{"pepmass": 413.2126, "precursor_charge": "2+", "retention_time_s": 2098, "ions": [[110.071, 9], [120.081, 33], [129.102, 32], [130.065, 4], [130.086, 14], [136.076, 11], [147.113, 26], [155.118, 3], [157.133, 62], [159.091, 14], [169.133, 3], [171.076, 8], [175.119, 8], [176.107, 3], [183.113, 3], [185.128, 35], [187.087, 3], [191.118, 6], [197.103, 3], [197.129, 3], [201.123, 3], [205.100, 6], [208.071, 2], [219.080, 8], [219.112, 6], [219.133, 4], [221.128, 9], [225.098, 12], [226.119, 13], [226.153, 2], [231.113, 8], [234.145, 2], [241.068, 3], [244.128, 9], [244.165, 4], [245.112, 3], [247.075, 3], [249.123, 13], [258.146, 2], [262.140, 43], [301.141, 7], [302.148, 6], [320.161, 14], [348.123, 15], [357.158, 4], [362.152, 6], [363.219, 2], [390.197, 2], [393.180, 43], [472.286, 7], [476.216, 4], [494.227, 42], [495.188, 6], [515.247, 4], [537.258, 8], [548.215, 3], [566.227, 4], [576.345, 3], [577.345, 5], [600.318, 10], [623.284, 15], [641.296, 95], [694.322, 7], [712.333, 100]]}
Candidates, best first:
1) IAFTMDK: 99%
Mods: none
Calculated monoisotopic mass: 824.4102 Da
Precursor mass error: +0.5 ppm
Intensity explained: 77%
From protein: Paired amphipathic helix protein Sin3a (SIN3A, Q96ST3)
Location: 993-999
Observed mass: 824.411 Da
Order taken from the database: none
Peak assignments: {"120.081": "immonium F", "129.102": "y1-H2O", "130.086": "y1-NH3", "147.113": "y1", "157.133": "a2", "185.128": "b2", "191.118": "internal AF-CO", "219.080": "internal MD-CO", "219.112": "internal AF", "221.128": "internal FT-CO", "231.113": "internal FT-H2O", "244.128": "y2-H2O", "245.112": "y2-NH3", "247.075": "internal MD", "249.123": "internal FT", "262.140": "y2", "302.148": "internal AFT-H2O", "320.161": "internal AFT", "348.123": "internal TMD", "393.180": "y3", "476.216": "y4-H2O", "494.227": "y4", "495.188": "internal FTMD", "623.284": "y5-H2O", "641.296": "y5", "694.322": "y6-H2O", "712.333": "y6"}

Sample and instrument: Source species: Homo sapiens. Dissociation method: HCD.